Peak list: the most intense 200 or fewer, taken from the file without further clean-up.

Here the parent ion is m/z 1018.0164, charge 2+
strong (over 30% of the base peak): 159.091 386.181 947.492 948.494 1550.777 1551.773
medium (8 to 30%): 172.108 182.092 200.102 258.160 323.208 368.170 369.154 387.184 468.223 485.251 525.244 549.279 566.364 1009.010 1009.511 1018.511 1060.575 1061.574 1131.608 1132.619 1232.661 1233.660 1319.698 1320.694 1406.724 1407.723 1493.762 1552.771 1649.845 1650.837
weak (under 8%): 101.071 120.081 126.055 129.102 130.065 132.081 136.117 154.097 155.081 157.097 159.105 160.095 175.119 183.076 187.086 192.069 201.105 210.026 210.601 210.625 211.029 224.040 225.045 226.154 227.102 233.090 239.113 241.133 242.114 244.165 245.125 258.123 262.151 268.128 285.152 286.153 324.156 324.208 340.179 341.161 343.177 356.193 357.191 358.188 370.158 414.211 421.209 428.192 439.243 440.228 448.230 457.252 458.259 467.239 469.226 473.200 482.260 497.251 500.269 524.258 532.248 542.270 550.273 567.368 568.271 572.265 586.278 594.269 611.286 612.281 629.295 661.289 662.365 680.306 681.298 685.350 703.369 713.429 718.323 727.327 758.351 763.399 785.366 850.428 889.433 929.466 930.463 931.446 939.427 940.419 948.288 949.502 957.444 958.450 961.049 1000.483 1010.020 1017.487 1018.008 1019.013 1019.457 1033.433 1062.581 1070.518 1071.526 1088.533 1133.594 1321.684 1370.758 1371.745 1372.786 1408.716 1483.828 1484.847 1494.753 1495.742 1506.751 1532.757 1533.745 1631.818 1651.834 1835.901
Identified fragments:
175.119	y1
262.151	y2
448.230	y3
549.279	y4
662.365	y5
763.399	y6
947.492	y8
1060.575	y9
1131.608	y10
1232.661	y11
1319.698	y12
1406.724	y13
1493.762	y14
1550.777	y15
1649.845	y16
200.102	b2
386.181	b3
485.251	b4
542.270	b5
629.295	b6
1088.533	b11
245.125	y2-NH3
532.248	y4-NH3
930.463	y8-NH3
1532.757	y15-H2O
1631.818	y16-H2O
182.092	b2-H2O
183.076	b2-NH3
368.170	b3-H2O
369.154	b3-NH3
467.239	b4-H2O
468.223	b4-NH3
524.258	b5-H2O
525.244	b5-NH3
611.286	b6-H2O
612.281	b6-NH3
957.444	b10-H2O
1070.518	b11-H2O
101.071	a1
172.108	a2
358.188	a3
457.252	a4
1009.010	parent-H2O++
1018.008	parent++
129.102	internal-VG-CO
157.097	internal-VG
258.123	internal-AW
258.160	internal-WV-CO
286.153	internal-WV
343.177	internal-WVG
357.191	internal-AWV
414.211	internal-AWVG
500.269	internal-PSTIT
159.091	imm. W
160.095	imm. W isotope
201.105	b2 isotope
370.158	b3-NH3 isotope
387.184	b3 isotope
458.259	a4 isotope
469.226	b4-NH3 isotope
948.494	y8 isotope
949.502	y8 2nd isotope
958.450	b10-H2O isotope
1009.511	parent-H2O++ isotope
1010.020	parent-H2O++ 2nd isotope
1061.574	y9 isotope
1062.581	y9 2nd isotope
1071.526	b11-H2O isotope
1132.619	y10 isotope
1233.660	y11 isotope
1320.694	y12 isotope
1407.723	y13 isotope
1408.716	y13 2nd isotope
1494.753	y14 isotope
1551.773	y15 isotope
1552.771	y15 2nd isotope
1650.837	y16 isotope
1651.834	y16 2nd isotope
Rank 1: QAWVGSSSTALPSTITWSR (0.99)
Mass error: +0.6 ppm
Intensity explained: 79%
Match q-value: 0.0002
Residues the ladder does not order: Q1-A2, P12-S13

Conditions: The proteins underwent trypsin digestion. Spectra were acquired on Q Exactive HF.